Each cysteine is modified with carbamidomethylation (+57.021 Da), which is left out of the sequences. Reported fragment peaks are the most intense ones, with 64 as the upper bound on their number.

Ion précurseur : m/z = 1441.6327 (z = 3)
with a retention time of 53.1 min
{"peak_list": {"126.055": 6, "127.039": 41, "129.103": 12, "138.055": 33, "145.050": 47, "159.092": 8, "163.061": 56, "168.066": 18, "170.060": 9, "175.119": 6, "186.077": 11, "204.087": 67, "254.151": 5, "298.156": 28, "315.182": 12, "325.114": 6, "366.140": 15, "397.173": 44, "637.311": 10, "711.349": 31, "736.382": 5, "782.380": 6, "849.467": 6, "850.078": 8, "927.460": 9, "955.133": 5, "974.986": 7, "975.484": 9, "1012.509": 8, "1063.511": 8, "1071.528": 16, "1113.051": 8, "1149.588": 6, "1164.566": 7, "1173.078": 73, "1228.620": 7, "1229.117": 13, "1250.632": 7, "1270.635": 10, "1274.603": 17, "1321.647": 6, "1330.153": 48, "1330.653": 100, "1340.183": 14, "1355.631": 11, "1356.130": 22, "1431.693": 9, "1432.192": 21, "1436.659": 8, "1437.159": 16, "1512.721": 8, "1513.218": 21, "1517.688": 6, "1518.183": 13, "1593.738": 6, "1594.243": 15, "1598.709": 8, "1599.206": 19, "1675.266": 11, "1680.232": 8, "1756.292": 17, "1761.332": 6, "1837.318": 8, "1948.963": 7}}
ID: WKPPSDPNGNITHYLVFWER with an N-glycan of about 1867 Da, composition not settled
Confidence in the match: 90%
Not ruled out: none
Neutral mass: 4321.876 Da
Identified fragments: y1 = 175.119; y4 = 637.311; y5 = 736.382; y6 = 849.467; y8 = 1149.588; y9 = 1250.632; y18^2 = 1071.528; b2 = 315.182; b6 = 711.349; b2-NH3 = 298.156; b17-H2O = 1948.963; b17-H2O^2 = 974.986; b17-NH3^2 = 975.484; HexNAc fragment oxonium = 138.055; HexNAc-2H2O oxonium = 168.066; HexNAc-H2O oxonium = 186.077; HexNAc oxonium = 204.087; HexHexNAc oxonium = 366.140; Y0^2 = 1228.620; Y1^2 = 1330.153; Y2^2 = 1431.693; Y3^2 = 1512.721; Y4^2 = 1593.738; int PPSD = 397.173; Imm-W = 159.092; Y0^2 isotope = 1229.117; Y1^2 isotope = 1330.653; Y2^2 isotope = 1432.192; Y3^2 isotope = 1513.218; Y4^2 isotope = 1594.243

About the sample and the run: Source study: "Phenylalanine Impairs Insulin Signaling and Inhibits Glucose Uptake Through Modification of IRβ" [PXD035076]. The sample was taken from Homo sapiens. Experimental condition: strain: HepG2; material: cells; genotype: ectopic expression of FLAG-tagged insulin receptor; extract: anti-FLAG immunoprecipitation of insulin receptor, on-bead trypsin digest. Proteins were proteolysed with trypsin. The instrument in this experiment was Orbitrap Fusion Lumos; ions were fragmented by HCD.